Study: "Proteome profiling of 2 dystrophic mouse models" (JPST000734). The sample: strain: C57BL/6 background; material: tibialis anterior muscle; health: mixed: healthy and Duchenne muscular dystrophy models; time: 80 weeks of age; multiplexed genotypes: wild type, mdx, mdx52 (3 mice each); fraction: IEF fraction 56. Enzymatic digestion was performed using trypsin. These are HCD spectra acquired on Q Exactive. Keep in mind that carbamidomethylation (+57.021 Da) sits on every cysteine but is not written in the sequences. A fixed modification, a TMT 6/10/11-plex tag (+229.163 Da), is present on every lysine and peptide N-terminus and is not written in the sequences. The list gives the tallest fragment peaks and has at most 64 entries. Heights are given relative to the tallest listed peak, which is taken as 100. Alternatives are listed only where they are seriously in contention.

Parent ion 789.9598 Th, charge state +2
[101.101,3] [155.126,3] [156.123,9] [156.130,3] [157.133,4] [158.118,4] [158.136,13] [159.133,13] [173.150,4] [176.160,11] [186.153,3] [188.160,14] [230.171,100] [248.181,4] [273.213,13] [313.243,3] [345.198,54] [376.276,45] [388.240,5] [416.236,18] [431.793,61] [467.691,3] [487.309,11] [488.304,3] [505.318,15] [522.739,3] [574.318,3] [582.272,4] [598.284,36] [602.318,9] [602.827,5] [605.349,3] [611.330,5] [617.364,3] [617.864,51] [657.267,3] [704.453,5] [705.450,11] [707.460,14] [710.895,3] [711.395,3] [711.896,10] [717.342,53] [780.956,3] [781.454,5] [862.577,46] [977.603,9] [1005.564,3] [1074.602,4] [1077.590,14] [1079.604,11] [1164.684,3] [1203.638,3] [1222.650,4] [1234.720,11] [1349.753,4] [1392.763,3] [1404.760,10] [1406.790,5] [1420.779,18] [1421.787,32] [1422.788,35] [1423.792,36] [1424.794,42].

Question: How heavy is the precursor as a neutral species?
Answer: 1577.905 Da, i.e. (m/z − 1.00728) × 2.

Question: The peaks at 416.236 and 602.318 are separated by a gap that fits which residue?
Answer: Subtraction gives 186.082, which matches the residue mass of tryptophan (W) (186.079).

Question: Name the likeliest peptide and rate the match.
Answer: DAWDKEK
Posterior probability: 99%
Runners-up: none

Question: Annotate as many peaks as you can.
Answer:
230.171 → cleaved tag
345.198 → b1
376.276 → y1
388.240 → a2
416.236 → b2
487.309 → y2-H2O
505.318 → y2
574.318 → a3
602.318 → b3
617.864 → y6^2
717.342 → b4
780.956 → prec-H2O^2
781.454 → prec-NH3^2
862.577 → y3
977.603 → y4
1074.602 → b5
1203.638 → b6
1234.720 → y6

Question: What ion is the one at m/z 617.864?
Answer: Peak m/z 617.864 -> y6^2: the last 6 residues (AWDKEK), charge 2+.

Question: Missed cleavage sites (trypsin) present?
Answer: 1, on the C-terminal side of K5.

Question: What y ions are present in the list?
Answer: y1, y2, y3, y4 and y6.